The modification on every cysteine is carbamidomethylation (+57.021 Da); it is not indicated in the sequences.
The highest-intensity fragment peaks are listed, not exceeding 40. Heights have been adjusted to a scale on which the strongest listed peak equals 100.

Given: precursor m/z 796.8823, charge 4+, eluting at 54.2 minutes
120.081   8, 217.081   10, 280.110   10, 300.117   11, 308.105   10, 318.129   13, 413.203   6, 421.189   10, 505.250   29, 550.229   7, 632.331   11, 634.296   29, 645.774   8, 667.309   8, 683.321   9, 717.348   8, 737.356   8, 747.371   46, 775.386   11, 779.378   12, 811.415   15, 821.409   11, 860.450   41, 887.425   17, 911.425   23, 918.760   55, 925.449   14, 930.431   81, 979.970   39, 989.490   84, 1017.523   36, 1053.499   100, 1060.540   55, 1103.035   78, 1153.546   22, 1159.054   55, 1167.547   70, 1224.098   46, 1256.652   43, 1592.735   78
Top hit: TDTLCFIEVFVHKDDCSKELLEWGSR
Confidence: near certain
Alternatives: none found
Mods: only the fixed ones
Monoisotopic mass: 3183.5005 Da
Share of listed intensity explained: 68%
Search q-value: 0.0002
Precursor neutral mass: 3183.500 Da
Order not shown by the fragments: T1-D2, C5-F6, H12-K18, W23-R26
Marked peaks: y4 at 505.250; y5 at 634.296; y6 at 747.371; y7 at 860.450; y8 at 989.490; y15 2+ at 930.431; y16 2+ at 979.970; y17 2+ at 1053.499; y18 2+ at 1103.035; y19 2+ at 1167.547; y20 2+ at 1224.098; y22 3+ at 918.760; b2 at 217.081; b3 at 318.129; y19-NH3 2+ at 1159.054; b3-H2O at 300.117; b4-H2O at 413.203; internal CF-CO at 280.110; internal CF at 308.105; internal LCF at 421.189; internal CFIE at 550.229; imm(F) at 120.081

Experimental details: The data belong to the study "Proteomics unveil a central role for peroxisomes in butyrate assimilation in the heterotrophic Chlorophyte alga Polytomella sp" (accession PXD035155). Species sampled: Polytomella sp. SAG 198.80. Digest: trypsin. The instrument used was Q Exactive HF.